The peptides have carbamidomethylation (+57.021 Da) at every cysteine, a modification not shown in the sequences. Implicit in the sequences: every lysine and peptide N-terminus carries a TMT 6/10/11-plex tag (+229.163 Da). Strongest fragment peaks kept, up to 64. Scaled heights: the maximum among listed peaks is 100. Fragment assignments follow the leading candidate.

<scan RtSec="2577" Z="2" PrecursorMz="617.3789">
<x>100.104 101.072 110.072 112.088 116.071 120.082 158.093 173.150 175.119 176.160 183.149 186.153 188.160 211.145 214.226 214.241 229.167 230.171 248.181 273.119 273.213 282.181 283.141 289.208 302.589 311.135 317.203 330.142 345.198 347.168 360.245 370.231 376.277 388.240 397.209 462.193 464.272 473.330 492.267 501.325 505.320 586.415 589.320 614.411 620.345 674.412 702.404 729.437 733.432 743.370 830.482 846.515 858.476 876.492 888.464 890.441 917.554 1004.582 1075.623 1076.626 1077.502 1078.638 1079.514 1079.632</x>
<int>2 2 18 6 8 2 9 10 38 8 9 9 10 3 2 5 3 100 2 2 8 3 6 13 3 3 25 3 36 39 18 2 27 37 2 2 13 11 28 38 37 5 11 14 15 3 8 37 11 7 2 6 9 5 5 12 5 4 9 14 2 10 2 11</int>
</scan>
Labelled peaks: 376.277 y1 +K | 505.320 y2 +E | 620.345 y3 +D | 733.432 y4 +L | 846.515 y5 +L | 917.554 y6 +A | 317.203 b1 +S | 388.240 b2 +A | 501.325 b3 +L | 614.411 b4 +L | 729.437 b5 +D | 858.476 b6 +E | 370.231 b2-H2O | 289.208 a1 | 360.245 a2 | 473.330 a3 | 586.415 a4 | 830.482 a6 | 230.171 tag ion
Interpretation: SALLDEK (secure)
Molecular formula: C49[13C]8H98N10[15N]2O17
Monoisotopic mass: 1232.7382 Da
Error: +4.1 ppm
Bond coverage: 6 of 6
Taxon: Mus musculus
Measured neutral mass: 1232.743 Da
Order taken from the database: none

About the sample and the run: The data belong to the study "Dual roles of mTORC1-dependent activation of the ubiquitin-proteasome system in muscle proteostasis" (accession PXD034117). Sample species: Mus musculus. Sample details: material: skeletal muscle. Cleaved with trypsin. These spectra were measured on Q Exactive HF.